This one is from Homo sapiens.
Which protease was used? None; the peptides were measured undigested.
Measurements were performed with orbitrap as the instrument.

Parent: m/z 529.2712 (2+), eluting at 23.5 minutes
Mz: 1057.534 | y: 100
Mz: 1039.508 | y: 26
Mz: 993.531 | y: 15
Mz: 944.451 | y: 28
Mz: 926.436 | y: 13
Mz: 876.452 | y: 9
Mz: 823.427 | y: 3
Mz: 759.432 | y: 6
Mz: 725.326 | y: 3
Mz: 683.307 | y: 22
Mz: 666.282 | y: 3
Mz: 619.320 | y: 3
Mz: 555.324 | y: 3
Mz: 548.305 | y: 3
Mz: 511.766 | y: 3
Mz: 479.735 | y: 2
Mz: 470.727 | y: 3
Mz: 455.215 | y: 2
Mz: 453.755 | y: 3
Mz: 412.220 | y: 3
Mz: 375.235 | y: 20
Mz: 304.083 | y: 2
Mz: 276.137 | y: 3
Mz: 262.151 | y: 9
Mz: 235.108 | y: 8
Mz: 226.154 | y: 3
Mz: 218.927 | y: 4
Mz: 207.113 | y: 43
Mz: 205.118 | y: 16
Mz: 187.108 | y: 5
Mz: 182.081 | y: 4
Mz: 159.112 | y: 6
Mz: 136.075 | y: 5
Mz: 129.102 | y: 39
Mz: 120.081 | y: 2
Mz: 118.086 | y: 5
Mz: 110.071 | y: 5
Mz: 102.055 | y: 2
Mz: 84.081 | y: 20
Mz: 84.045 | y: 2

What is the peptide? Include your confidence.
1. SFM[+15.9949]KNTKSV	very strong

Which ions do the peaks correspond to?
118.086: y1 +V | 205.118: y2 +S | 548.305: y5 +NTK | 823.427: y7 +M[+15.9949]K | 412.220: y7^2 | 235.108: b2 +SF | 725.326: b6 | 470.727: b8^2 +KS | 187.108: y2-H2O | 759.432: y7-CH4SO | 876.452: b8-CH4SO | 207.113: a2 | 1057.534: precursor | 84.081: imm(K-NH3) | 120.081: imm(F)

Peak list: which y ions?
y1, y2, y5 and y7.

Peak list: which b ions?
b2, b6 and b8.

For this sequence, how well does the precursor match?
That is an error of +0.4 ppm, since the calculated m/z is 529.2710.